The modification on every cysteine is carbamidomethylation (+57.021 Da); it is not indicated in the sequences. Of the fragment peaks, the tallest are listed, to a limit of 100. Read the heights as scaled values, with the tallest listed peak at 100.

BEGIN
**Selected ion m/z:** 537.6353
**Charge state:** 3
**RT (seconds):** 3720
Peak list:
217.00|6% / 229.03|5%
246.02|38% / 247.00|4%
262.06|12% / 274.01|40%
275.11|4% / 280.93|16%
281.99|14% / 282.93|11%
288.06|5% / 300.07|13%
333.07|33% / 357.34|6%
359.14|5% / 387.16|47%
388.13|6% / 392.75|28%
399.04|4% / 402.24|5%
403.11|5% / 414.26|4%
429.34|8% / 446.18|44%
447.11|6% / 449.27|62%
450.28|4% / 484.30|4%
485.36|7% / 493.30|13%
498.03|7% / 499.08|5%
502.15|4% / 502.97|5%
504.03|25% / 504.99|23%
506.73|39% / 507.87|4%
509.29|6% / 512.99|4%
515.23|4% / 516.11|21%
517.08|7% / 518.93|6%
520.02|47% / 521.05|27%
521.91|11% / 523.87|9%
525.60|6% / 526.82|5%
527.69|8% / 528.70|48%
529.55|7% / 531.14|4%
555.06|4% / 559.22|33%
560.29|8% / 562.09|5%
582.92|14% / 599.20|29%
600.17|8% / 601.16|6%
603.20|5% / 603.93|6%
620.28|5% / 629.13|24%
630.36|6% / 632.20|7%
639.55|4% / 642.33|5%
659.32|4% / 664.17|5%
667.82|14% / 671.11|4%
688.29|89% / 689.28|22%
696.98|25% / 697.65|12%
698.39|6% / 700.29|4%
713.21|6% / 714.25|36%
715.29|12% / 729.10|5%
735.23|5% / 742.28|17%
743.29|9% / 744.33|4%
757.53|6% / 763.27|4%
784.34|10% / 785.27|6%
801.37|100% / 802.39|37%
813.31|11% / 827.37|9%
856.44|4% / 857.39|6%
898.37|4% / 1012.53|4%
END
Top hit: RISDAVAALDPVDLR
Probability correct: 99%
Lower-ranked matches: nothing close
Calculated monoisotopic mass: 1609.8788 Da
Intensity explained: 19%
Bond coverage: 7 of 14
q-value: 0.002
Observed mass: 1609.884 Da
Assignments: 288.06 [y2], 392.75 [b8++], 414.26 [y7++], 449.27 [b9++], 484.30 [y4-H2O], 502.15 [y4], 506.73 [b10++], 599.20 [y5], 600.17 [y5 iso1], 642.33 [b6], 714.25 [y6], 715.29 [y6 iso1], 784.34 [b8], 785.27 [b8 iso1], 827.37 [y7], 898.37 [y8], 1012.53 [b10]

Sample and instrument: Digestion of the proteins employed trypsin. How were the ions fragmented? By CID. Expect fragment mass errors of up to 0.5 m/z.